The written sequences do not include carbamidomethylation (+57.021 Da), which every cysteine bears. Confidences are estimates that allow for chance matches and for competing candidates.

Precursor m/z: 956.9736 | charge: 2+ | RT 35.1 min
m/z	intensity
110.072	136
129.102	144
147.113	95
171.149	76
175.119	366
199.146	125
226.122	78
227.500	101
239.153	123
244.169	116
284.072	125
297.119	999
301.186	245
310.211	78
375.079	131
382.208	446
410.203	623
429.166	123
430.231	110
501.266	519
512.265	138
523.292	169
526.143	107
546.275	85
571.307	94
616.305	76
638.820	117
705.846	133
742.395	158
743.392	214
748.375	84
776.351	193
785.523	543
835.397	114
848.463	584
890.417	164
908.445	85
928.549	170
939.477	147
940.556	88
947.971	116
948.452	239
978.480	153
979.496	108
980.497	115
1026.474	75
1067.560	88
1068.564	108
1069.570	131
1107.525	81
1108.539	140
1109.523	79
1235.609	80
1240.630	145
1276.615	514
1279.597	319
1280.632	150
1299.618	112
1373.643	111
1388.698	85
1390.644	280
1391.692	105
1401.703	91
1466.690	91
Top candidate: [Gln->pyro-Glu]-QGQIINPSEDPHLPQEK (99%)
Precursor error: -0.0 ppm
Intensity explained: 40%
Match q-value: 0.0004
Protein: 2-oxoisovalerate dehydrogenase subunit alpha, mitochondrial (BCKDHA, P11178)
Residues: 95-111
Precursor neutral mass: 1911.933 Da
Explained peaks:
110.072	136	imm H
129.102	144	y1-H2O
147.113	95	y1
171.149	76	?
175.119	366	?
199.146	125	?
226.122	78	?
227.500	101	?
239.153	123	?
244.169	116	?
284.072	125	?
297.119	999	b3
301.186	245	?
310.211	78	?
375.079	131	?
382.208	446	a4
410.203	623	b4
429.166	123	?
430.231	110	?
501.266	519	y4
512.265	138	?
523.292	169	b5
526.143	107	?
546.275	85	?
571.307	94	?
616.305	76	?
638.820	117	?
705.846	133	?
742.395	158	?
743.392	214	?
748.375	84	?
776.351	193	?
785.523	543	?
835.397	114	?
848.463	584	y7
890.417	164	?
908.445	85	?
928.549	170	?
939.477	147	?
940.556	88	?
947.971	116	precursor-H2O²⁺
948.452	239	precursor-NH3²⁺
978.480	153	?
979.496	108	?
980.497	115	?
1026.474	75	?
1067.560	88	?
1068.564	108	?
1069.570	131	?
1107.525	81	?
1108.539	140	?
1109.523	79	?
1235.609	80	?
1240.630	145	?
1276.615	514	y11
1279.597	319	?
1280.632	150	?
1299.618	112	?
1373.643	111	y12-NH3
1388.698	85	?
1390.644	280	?
1391.692	105	?
1401.703	91	?
1466.690	91	?

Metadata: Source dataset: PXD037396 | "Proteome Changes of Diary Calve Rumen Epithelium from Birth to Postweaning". The sample material stems from Bos taurus. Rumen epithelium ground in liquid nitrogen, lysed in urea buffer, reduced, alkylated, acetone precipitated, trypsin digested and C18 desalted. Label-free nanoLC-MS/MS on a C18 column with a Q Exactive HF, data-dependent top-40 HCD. The proteins had been digested by trypsin. Instrument: Q Exactive HF; fragmentation: HCD.